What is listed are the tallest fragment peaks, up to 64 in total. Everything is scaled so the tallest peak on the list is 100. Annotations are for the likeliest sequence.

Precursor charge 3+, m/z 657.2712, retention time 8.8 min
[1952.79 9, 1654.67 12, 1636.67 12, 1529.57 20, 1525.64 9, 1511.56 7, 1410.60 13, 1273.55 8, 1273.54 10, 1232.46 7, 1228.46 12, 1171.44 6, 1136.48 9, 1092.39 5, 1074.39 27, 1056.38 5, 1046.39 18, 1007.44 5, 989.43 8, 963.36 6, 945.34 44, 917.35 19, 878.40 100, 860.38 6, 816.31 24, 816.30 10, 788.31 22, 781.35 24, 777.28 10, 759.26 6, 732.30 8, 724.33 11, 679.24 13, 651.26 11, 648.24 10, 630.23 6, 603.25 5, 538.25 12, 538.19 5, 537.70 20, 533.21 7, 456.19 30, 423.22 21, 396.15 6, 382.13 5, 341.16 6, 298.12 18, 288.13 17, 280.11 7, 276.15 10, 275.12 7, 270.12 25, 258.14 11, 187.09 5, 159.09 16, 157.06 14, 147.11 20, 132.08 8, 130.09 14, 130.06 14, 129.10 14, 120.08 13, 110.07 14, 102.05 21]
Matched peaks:
m/z 147.11: y1
m/z 276.15: y2
m/z 423.22: y3
m/z 538.25: y4
m/z 724.33: y5
m/z 781.35: y6
m/z 878.40: y7
m/z 1007.44: y8
m/z 1136.48: y9
m/z 1273.55: y10
m/z 1410.60: y11
m/z 1525.64: y12
m/z 1654.67: y13
m/z 963.36: b7
m/z 1092.39: b8
m/z 129.10: y1-H2O
m/z 130.09: y1-NH3
m/z 258.14: y2-H2O
m/z 989.43: y8-H2O
m/z 1636.67: y13-H2O
m/z 298.12: b2-H2O
m/z 679.24: b5-H2O
m/z 816.31: b6-H2O
m/z 945.34: b7-H2O
m/z 1074.39: b8-H2O
m/z 537.70: b8-H2O 2+
m/z 1171.44: b9-H2O
m/z 1228.46: b10-H2O
m/z 1529.57: b12-H2O
m/z 102.05: a1
m/z 288.13: a2
m/z 275.12: int. HH
m/z 341.16: int. PGW
m/z 382.13: int. EDH
m/z 396.15: int. HEE
m/z 456.19: int. PGWD
m/z 533.21: int. HHEE
m/z 603.25: int. PGWDF
m/z 732.30: int. PGWDFE
m/z 110.07: imm. H
m/z 120.08: imm. F
m/z 159.09: imm. W
Potential peptides: {"EWEDHHEEPGWDFEK": "99%"}
Intensity explained: 74%
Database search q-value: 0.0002
Residues whose order the peaks leave open: E1-W2

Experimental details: Proteolysis was carried out with trypsin. The mass spectrometer used for acquisition was Orbitrap Fusion Lumos.